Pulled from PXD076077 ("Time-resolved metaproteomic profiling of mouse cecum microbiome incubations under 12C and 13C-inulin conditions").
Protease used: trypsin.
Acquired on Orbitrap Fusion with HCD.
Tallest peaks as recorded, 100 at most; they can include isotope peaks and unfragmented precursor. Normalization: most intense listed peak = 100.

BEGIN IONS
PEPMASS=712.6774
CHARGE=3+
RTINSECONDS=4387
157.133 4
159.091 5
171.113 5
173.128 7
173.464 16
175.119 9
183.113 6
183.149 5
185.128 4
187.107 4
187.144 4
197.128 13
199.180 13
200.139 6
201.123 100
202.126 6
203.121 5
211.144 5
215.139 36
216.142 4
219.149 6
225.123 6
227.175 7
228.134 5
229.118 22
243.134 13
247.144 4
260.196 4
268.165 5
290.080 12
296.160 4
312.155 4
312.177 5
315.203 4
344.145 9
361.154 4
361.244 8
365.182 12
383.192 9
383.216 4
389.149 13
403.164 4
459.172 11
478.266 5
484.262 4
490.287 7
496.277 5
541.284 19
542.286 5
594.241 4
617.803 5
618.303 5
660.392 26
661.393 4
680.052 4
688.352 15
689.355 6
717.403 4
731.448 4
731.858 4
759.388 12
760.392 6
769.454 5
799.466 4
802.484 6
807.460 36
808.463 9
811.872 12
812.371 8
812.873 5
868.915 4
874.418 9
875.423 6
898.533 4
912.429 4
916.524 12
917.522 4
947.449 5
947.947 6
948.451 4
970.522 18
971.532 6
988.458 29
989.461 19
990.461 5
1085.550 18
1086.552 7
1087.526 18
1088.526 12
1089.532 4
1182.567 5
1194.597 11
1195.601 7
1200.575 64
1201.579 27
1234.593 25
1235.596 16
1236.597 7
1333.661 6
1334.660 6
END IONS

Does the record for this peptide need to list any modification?
Yep: carbamidomethylation on C6.

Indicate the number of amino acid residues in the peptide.
Its length is 19 residues.

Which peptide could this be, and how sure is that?
ELASLC[Carbamidomethyl]DIFVNDAFGTAHR, probability 0.99

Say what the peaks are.
y1+: 175.119
a2+: 215.139
a2+ 13C: 216.142
b2-H2O+: 225.123
b2+: 243.134
b3-H2O+: 296.160
y2+: 312.177
int SLC[Carbamidomethyl]: 361.154
b4-H2O+: 383.192
y3+: 383.216
int LC[Carbamidomethyl]D: 389.149
y4+: 484.262
b5-H2O+: 496.277
y5+: 541.284
y5+ 13C: 542.286
y11++: 617.803
y11++ 13C: 618.303
y6+: 688.352
y6+ 13C: 689.355
y13++: 731.858
y7+: 759.388
y7+ 13C: 760.392
y14++: 811.872
y14++ 13C: 812.371
y14++ 13C2: 812.873
y8+: 874.418
y8+ 13C: 875.423
y17++: 947.449
y17++ 13C: 947.947
y17++ 13C2: 948.451
y9+: 988.458
y9+ 13C: 989.461
y9+ 13C2: 990.461
y10+: 1087.526
y10+ 13C: 1088.526
y10+ 13C2: 1089.532
y11+: 1234.593
y11+ 13C: 1235.596
y11+ 13C2: 1236.597

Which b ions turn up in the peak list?
b2.

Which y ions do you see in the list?
y1, y2, y3, y4, y5, y6, y7, y8, y9, y10, y11, y13, y14 and y17.